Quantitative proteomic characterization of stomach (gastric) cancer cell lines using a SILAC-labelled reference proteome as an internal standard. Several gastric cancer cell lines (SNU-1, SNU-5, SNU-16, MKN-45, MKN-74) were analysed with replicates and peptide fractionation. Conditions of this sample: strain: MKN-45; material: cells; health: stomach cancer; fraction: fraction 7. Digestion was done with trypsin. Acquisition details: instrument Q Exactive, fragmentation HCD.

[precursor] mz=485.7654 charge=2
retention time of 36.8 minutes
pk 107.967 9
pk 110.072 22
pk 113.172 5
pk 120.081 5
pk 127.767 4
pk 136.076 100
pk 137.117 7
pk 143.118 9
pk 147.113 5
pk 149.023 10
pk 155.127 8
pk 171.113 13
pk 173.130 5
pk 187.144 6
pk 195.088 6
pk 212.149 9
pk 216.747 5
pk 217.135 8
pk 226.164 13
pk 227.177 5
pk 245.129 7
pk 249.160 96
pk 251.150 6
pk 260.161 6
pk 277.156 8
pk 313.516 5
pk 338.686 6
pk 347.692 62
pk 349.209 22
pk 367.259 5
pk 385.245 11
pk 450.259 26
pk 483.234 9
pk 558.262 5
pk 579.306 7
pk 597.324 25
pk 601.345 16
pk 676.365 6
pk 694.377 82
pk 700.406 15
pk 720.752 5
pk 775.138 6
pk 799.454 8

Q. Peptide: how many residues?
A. Residues: 8.

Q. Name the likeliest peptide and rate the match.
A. YIPFTHGK[Label:13C(6)15N(2)]
Chance of being right: 0.99

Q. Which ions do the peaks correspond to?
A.
110.072 → immonium H
120.081 → immonium F
136.076 → immonium Y
137.117 → y_1-H2O
155.127 → y_1
195.088 → internal HG
212.149 → y_2
217.135 → internal PF-CO
245.129 → internal PF
249.160 → a_2
277.156 → b_2
338.686 → y_6-H2O²⁺
347.692 → y_6²⁺
349.209 → y_3
450.259 → y_4
483.234 → internal PFTH
597.324 → y_5
676.365 → y_6-H2O
694.377 → y_6

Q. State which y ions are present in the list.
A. y1, y2, y3, y4, y5 and y6.